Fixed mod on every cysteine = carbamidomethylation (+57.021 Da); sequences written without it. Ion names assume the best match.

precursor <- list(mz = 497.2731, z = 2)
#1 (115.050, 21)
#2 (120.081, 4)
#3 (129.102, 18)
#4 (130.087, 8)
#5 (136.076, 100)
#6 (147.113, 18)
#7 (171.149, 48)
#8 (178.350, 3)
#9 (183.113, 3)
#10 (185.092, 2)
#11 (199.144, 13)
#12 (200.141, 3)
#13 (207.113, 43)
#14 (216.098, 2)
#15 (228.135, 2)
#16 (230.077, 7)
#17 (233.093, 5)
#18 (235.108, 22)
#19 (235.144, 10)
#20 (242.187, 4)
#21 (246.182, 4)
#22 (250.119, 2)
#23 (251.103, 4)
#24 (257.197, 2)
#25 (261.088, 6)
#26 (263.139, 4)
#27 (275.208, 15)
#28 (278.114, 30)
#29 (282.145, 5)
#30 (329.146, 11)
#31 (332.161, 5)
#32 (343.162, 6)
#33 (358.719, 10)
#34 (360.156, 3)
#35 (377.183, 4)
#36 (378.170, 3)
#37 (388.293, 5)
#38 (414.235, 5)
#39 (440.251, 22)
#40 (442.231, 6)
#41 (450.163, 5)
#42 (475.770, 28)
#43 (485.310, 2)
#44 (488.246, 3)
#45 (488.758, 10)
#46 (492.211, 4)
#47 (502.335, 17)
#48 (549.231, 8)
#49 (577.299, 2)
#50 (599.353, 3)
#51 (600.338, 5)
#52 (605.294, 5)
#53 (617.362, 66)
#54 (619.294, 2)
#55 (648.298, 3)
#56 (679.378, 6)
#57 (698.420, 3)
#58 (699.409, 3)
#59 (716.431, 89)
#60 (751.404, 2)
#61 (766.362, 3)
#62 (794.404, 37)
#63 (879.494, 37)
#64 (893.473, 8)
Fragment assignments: 115.050 (b1), 129.102 (y1-H2O), 130.087 (y1-NH3), 136.076 (Y immonium), 147.113 (y1), 200.141 (int NL-CO), 228.135 (int NL), 230.077 (int DN), 235.144 (int YV-CO), 242.187 (int LK), 250.119 (a2), 257.197 (y2-H2O), 263.139 (int YV), 275.208 (y2), 278.114 (b2), 329.146 (int VDN), 343.162 (int DNL), 358.719 (y6^2+), 377.183 (b3), 378.170 (int YVD), 388.293 (y3), 440.251 (y7^2+), 442.231 (int VDNL), 485.310 (y4-NH3), 488.758 (precursor-NH3^2+), 492.211 (b4), 502.335 (y4), 599.353 (y5-H2O), 600.338 (y5-NH3), 617.362 (y5), 698.420 (y6-H2O), 699.409 (y6-NH3), 716.431 (y6), 879.494 (y7)
Plausible peptides:
* [Carbamyl]-AYVDNLKK (prob. 85%)
Modified residues: carbamylation on the N-terminus | Monoisotopic mass: 992.5291 Da | Cleavages seen: 7 of 7 | Neutral mass: 992.532 Da | Residues the ladder does not order: none

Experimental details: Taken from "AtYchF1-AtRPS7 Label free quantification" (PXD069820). Organism(s): Arabidopsis thaliana. Sample conditions: material: whole seedlings; time: 11 days old. Proteins were cut into peptides with trypsin. The instrument was Orbitrap Fusion Lumos, and the fragmentation method was HCD.